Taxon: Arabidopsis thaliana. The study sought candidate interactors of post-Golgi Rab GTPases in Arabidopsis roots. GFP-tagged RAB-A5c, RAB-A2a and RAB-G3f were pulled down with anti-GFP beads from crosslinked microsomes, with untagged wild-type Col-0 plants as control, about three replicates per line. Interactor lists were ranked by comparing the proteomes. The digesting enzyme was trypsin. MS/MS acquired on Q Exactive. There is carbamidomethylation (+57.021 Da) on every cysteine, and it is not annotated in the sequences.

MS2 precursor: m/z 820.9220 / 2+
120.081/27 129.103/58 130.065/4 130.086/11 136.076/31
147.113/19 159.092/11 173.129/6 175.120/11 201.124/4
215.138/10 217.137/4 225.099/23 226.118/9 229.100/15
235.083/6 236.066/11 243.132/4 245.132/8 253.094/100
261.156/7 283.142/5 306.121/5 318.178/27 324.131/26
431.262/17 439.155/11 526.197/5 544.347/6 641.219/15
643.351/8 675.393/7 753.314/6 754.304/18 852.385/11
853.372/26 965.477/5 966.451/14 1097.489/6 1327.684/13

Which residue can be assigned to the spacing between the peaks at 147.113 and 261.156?
Peak-to-peak difference 114.043; matches asparagine (N), residue mass 114.043.

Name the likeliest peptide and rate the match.
DHADSN(+0.98)IVIMLIGNK (98%)

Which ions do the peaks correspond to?
  253.09 b2
  129.10 y1-H2O
  318.18 y3
  853.37 b8
  324.13 b3
  225.10 a2
  147.11 y1
  754.30 b7
  431.26 y4
  641.22 b6
  966.45 b9
  439.16 b4
  130.09 y1-NH3
  245.13 internal IM
  261.16 y2
  675.39 y6
  235.08 b2-H2O
  544.35 y5
  1097.49 b10
  306.12 b3-H2O
  526.20 b5
  217.14 internal IM-CO

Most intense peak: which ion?
m/z 253.094 is labelled b2, which refers to the first 2 residues (DH), charge 1+.

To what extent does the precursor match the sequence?
The error is +3.3 ppm, given a calculated m/z of 820.9193.

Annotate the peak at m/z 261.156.
m/z 261.156 is y2: the last 2 residues (NK), charge 1+.

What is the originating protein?
Ras-related protein RABA2a (RABA2A, O04486), residues 112 to 126 (not unique: other genes encoding it, 1).